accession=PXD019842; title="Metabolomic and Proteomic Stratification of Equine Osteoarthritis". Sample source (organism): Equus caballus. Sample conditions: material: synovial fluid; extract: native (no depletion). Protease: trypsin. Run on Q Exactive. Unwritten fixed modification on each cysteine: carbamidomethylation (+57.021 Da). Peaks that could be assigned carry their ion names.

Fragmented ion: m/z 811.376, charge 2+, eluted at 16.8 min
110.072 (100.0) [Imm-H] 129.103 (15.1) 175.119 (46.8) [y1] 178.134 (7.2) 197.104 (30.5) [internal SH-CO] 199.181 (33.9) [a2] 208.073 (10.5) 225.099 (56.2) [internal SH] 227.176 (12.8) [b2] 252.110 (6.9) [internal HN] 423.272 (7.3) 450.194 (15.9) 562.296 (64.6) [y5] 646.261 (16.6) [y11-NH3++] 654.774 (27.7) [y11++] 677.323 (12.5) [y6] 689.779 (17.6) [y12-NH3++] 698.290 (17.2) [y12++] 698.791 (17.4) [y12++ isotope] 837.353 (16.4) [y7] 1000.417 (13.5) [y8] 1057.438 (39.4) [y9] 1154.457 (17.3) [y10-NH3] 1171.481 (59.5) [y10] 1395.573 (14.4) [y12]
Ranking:
* LISHNGYCDGKSDR | 99%
PTMs: only the fixed ones | Elemental formula: C66H104N22O24S | Monoisotopic mass: 1620.7315 Da | Share of listed intensity explained: 92% | Backbone bonds with an ion: 9 of 13 | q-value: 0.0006 | Measured neutral mass: 1620.737 Da